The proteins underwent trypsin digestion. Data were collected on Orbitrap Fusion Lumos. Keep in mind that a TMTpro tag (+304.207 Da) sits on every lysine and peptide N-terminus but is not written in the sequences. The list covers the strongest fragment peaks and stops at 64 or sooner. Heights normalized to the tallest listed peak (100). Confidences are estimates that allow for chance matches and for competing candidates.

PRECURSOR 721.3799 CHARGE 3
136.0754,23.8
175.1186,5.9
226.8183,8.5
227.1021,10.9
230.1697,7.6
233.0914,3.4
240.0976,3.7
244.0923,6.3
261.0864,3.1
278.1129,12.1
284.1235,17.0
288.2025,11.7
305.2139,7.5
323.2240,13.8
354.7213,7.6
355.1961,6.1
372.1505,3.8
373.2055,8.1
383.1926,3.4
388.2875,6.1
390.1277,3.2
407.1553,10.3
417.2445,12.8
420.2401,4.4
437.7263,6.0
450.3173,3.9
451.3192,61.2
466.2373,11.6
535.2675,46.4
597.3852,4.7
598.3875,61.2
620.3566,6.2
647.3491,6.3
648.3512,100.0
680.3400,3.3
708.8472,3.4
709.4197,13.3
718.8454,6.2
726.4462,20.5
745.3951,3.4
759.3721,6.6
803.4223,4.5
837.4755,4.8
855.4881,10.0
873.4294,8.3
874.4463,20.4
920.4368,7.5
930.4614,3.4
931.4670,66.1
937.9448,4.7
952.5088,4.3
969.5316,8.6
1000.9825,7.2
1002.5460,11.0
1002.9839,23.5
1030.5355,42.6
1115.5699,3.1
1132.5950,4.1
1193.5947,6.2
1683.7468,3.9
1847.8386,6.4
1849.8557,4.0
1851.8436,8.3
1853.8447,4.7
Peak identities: y1 at 451.3192, y2 at 598.3875, y3 at 726.4462, y4 at 855.4881, y5 at 969.5316, y6 at 1132.5950, b1 at 420.2401, b2 at 535.2675, b3 at 648.3512, b5 at 874.4463, b6 at 931.4670, b7 at 1030.5355, b8 at 1193.5947, y3-NH3 at 709.4197, y4-H2O at 837.4755, y5-NH3 at 952.5088, y6-NH3 at 1115.5699, a3 at 620.3566, a7 at 1002.5460, internal PE at 227.1021, internal NE at 244.0923, internal YN at 278.1129, internal PEG at 284.1235, internal NEQ at 372.1505, internal PEGV at 383.1926, internal YNE at 407.1553, immonium Y at 136.0754, intact tag at 305.2139
Sequence: DDLPEGVYNEQFK
Confidence in the match: 99%
Calculated mass: 2161.1188 Da; Precursor mass error: -0.5 ppm; Share of listed intensity explained: 71%; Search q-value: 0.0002